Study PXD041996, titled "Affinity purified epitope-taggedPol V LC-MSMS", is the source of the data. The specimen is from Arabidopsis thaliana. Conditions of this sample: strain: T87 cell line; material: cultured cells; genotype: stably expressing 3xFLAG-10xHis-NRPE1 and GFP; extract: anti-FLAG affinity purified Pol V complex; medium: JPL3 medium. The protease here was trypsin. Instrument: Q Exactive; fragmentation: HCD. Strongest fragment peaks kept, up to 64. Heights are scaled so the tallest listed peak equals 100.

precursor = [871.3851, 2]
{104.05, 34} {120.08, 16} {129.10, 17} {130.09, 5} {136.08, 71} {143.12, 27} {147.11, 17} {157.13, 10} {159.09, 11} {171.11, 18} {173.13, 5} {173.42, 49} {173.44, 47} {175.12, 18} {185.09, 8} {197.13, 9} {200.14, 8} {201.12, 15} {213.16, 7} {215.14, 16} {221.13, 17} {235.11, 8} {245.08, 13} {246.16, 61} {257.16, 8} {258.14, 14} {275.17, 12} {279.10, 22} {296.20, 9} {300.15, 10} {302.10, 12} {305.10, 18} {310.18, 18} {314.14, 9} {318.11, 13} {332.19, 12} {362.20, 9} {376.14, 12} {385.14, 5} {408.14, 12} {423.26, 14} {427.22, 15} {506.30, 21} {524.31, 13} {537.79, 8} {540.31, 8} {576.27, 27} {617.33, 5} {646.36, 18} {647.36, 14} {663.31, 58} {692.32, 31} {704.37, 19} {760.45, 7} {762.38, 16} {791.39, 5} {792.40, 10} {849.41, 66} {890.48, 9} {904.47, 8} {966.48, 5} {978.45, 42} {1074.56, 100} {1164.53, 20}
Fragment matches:
136.08	Y immonium
143.12	a2
159.09	W immonium
171.11	b2
175.12	y1
246.16	y2
408.14	internal-YDE
576.27	y6
663.31	y7
762.38	y8
849.41	y9
978.45	y10
1164.53	y11
Proposed peptide: GLYDEWESVSGTGDAR [highly likely]
Monoisotopic mass: 1740.7591 Da
Precursor error: -2.0 ppm
Matched intensity: 36%
Backbone bonds with an ion: 9 of 15
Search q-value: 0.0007
Neutral mass: 1740.756 Da
Stretches of unproven order: G1-L2, Y3-E5, G11-D14